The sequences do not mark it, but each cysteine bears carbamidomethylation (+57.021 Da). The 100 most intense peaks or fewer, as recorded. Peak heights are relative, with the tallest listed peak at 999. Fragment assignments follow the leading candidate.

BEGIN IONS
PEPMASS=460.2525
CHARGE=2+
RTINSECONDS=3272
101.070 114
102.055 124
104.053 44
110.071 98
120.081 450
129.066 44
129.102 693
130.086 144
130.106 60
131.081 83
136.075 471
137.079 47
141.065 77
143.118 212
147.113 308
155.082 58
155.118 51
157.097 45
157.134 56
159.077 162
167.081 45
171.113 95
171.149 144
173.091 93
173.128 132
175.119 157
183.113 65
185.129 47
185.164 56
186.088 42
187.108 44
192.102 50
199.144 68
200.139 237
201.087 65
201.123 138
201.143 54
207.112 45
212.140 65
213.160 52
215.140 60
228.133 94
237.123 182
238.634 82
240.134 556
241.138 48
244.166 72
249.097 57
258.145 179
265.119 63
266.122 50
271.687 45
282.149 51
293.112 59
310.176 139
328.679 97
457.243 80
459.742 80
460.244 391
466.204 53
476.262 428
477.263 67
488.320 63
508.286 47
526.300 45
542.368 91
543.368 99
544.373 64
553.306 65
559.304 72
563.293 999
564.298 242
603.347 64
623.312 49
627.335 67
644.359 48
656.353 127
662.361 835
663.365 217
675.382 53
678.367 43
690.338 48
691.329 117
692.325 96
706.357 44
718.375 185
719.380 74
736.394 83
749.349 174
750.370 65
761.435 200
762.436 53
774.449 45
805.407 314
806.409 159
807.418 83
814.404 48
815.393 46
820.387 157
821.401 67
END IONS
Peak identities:
563.293,y(5)+
662.361,y(6)+
240.134,b(3)-H2O+
120.081,F immonium
476.262,y(4)+
564.298,y(5)+ M+1
663.365,y(6)+ M+1
761.435,y(7)+
258.145,b(3)+
159.077,b(2)+
175.119,y(1)+
131.081,a(2)+
238.634,y(4)++
141.065,b(2)-H2O+
477.263,y(4)+ M+1
762.436,y(7)+ M+1
282.149,y(5)++
644.359,y(6)-H2O+
241.138,b(3)-H2O+ M+1
Call: GTVVSPFGR
Certainty: 99%
Other possibilities: none
Mods: none
Elemental formula: C41H66N12O12
Precursor neutral mass: 918.490 Da

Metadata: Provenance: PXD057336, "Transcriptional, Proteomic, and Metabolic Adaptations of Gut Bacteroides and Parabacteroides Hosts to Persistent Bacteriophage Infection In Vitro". The proteins had been digested by trypsin. Spectra were acquired by HCD fragmentation; the instrument was Orbitrap Exploris 480.